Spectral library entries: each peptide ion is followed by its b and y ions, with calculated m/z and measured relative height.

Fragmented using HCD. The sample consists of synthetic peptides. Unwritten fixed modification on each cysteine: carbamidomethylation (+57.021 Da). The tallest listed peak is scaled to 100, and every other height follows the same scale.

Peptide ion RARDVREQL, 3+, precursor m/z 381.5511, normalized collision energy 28
132.102=25.8 <y1>
192.627=21.2 <b3^2>
228.146=7.3 <b2>
250.140=100.0 <b4^2>
260.160=3.2 <y2>
299.675=9.0 <b5^2>
377.725=15.6 <b6^2>
384.247=2.0 <b3>
389.203=1.3 <y3>
442.246=91.6 <b7^2>
458.254=2.8 <y7^2>
493.773=15.9 <y8^2>
499.274=7.1 <b4>
506.276=5.7 <b8^2>
545.304=4.8 <y4>
644.373=44.6 <y5>
759.400=8.8 <y6>

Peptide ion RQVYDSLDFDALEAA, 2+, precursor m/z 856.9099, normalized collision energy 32
161.092=16.7 <y2>
285.167=7.0 <b2>
290.135=7.7 <y3>
384.235=28.1 <b3>
403.219=2.3 <y4>
431.725=6.8 <b7^2>
474.256=0.6 <y5>
489.238=30.8 <b8^2>
547.299=26.1 <b4>
562.772=11.5 <b9^2>
589.283=0.7 <y6>
620.286=50.4 <b10^2>
655.804=26.7 <b11^2>
662.326=45.0 <b5>
712.346=1.7 <b12^2>
749.358=26.3 <b6>
776.868=1.3 <b13^2>
812.386=0.7 <b14^2>
862.442=52.2 <b7>
977.469=100.0 <b8>
1124.537=11.9 <b9>
1239.564=60.1 <b10>
1310.601=88.0 <b11>
1423.685=18.1 <b12>
1552.728=5.0 <b13>

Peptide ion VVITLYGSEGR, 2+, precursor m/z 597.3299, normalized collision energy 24
175.119=0.8 <y1>
199.144=66.5 <b2>
232.140=3.5 <y2>
312.228=18.6 <b3>
334.654=0.7 <y6^2>
361.183=2.4 <y3>
391.196=4.6 <y7^2>
413.276=22.7 <b4>
441.719=2.9 <y8^2>
448.215=8.0 <y4>
498.261=24.2 <y9^2>
505.237=52.7 <y5>
526.360=11.5 <b5>
547.796=1.9 <y10^2>
668.300=100.0 <y6>
689.423=6.0 <b6>
746.445=0.9 <b7>
781.384=39.6 <y7>
882.432=75.7 <y8>
995.516=70.5 <y9>
1094.584=3.3 <y10>

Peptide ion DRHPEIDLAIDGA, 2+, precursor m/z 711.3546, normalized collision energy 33
147.076=8.6 <y2>
262.103=11.1 <y3>
272.135=6.2 <b2>
374.690=6.1 <b6^2>
375.187=4.5 <y4>
409.194=15.3 <b3>
432.204=100.0 <b7^2>
446.225=1.7 <y5>
488.746=56.3 <b8^2>
506.247=0.8 <b4>
524.265=44.7 <b9^2>
559.309=0.6 <y6>
580.807=2.6 <b10^2>
635.290=10.4 <b5>
638.320=6.9 <b11^2>
666.831=1.0 <b12^2>
748.374=6.7 <b6>
863.401=32.6 <b7>
976.485=9.3 <b8>
1047.522=28.5 <b9>
1160.606=4.7 <b10>
1275.633=1.6 <b11>

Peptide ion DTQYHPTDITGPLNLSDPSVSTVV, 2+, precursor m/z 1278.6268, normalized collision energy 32
645.263=60.7 <b5>
663.802=25.4 <b12^2>
688.388=60.1 <y7>
833.907=56.1 <b15^2>
958.390=38.0 <b8>
983.463=26.9 <b18^2>
1071.474=60.6 <b9>
1172.522=65.2 <b10>
1229.543=44.5 <b11>
1439.680=53.9 <b13>
1553.723=59.9 <b14>
1666.807=45.6 <b15>
1868.866=100.0 <b17>

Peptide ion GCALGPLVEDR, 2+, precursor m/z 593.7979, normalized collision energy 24
175.119=3.1 <y1>
218.059=21.2 <b2>
289.096=61.0 <b3>
290.146=2.9 <y2>
364.701=4.5 <y6^2>
393.211=4.3 <y7^2>
402.181=15.4 <b4>
419.188=9.5 <y3>
449.753=3.0 <y8^2>
459.202=10.2 <b5>
485.272=4.2 <y9^2>
518.257=5.5 <y4>
565.287=2.0 <y10^2>
631.341=1.3 <y5>
669.339=1.8 <b7>
728.394=47.7 <y6>
768.407=3.3 <b8>
785.415=100.0 <y7>
898.499=36.0 <y8>
969.536=29.4 <y9>

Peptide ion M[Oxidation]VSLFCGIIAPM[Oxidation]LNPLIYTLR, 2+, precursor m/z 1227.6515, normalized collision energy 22
175.119=14.4 <y1>
247.111=6.6 <b2>
334.143=5.1 <b3>
389.251=6.7 <y3>
552.314=35.4 <y4>
594.296=16.9 <b5>
811.348=5.4 <b7>
875.535=27.1 <y7>
924.432=29.6 <b8>
1037.516=27.9 <b9>
1108.553=36.1 <b10>
1346.750=100.0 <y11>
1417.787=65.7 <y12>
1530.871=36.4 <y13>
1700.977=6.4 <y15>

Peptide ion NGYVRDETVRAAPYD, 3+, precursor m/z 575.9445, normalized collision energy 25
134.045=53.8 <y1>
172.072=5.0 <b2>
297.108=17.2 <y2>
394.161=12.7 <y3>
666.836=100.0 <b12^2>
696.349=20.1 <y12^2>
715.363=7.3 <b13^2>
777.881=17.8 <y13^2>
796.894=80.0 <b14^2>
806.392=15.1 <y14^2>

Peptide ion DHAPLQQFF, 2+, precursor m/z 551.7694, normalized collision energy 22
166.086=29.3 <y1>
253.093=2.4 <b2>
313.155=43.7 <y2>
324.130=6.7 <b3>
331.666=16.3 <b6^2>
395.696=54.0 <b7^2>
421.183=0.7 <b4>
441.213=9.3 <y3>
469.230=34.4 <b8^2>
534.267=16.6 <b5>
569.272=2.4 <y4>
662.326=33.3 <b6>
779.409=1.5 <y6>
790.384=100.0 <b7>
850.446=0.8 <y7>
937.453=28.4 <b8>

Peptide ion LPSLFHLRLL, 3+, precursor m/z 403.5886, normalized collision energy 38
132.102=13.5 <y1>
211.144=4.3 <b2>
298.176=15.1 <b3>
326.219=53.7 <y5^2>
399.753=21.7 <y6^2>
401.287=44.4 <y3>
499.811=10.5 <y8^2>
514.371=84.9 <y4>
651.430=100.0 <y5>
798.498=95.4 <y6>
911.583=25.6 <y7>
998.615=45.3 <y8>

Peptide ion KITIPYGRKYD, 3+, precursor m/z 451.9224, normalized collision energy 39
134.045=6.6 <y1>
242.186=4.8 <b2>
297.108=3.3 <y2>
343.234=7.6 <b3>
401.198=4.6 <y6^2>
425.203=5.5 <y3>
449.725=64.9 <y7^2>
456.318=7.1 <b4>
506.267=3.6 <y8^2>
553.371=1.3 <b5>
581.304=2.0 <y4>
638.326=40.4 <y5>
801.389=52.5 <y6>
898.442=100.0 <y7>
1011.526=3.7 <y8>
1112.573=2.8 <y9>